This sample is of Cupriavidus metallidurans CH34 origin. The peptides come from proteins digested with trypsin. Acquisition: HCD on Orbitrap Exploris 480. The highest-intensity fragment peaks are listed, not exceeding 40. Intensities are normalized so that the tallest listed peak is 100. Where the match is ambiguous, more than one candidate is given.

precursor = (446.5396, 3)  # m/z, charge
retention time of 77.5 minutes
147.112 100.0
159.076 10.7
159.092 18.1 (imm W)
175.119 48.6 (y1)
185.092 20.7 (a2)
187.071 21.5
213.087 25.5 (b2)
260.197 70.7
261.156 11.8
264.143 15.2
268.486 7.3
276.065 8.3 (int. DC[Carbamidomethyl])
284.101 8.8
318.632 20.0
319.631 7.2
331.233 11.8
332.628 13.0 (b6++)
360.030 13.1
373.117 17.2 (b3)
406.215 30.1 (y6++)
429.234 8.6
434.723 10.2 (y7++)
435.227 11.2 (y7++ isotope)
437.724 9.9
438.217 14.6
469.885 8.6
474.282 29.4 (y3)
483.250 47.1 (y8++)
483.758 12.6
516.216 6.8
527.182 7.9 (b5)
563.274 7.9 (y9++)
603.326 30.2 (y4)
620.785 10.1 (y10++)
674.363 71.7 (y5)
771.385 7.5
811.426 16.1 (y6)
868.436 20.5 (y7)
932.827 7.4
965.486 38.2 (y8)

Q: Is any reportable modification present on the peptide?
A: Yes (carbamidomethylation on C3).

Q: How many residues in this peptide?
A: The peptide is 11 residues long.

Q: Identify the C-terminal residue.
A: That is arginine (R).

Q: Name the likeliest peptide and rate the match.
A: PDC[Carbamidomethyl]PGHAEWLR (confidence 0.99)

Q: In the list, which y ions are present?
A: y1, y3, y4, y5, y6, y7, y8, y9 and y10.

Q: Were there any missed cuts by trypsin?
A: It has none.

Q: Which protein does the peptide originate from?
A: Cystathionine beta-lyase, PLP-dependent (metC, Q1LNM9), residues 294 to 304.

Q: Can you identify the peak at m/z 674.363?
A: m/z 674.363 is identified as y5, representing the last 5 residues (AEWLR), charge 1+.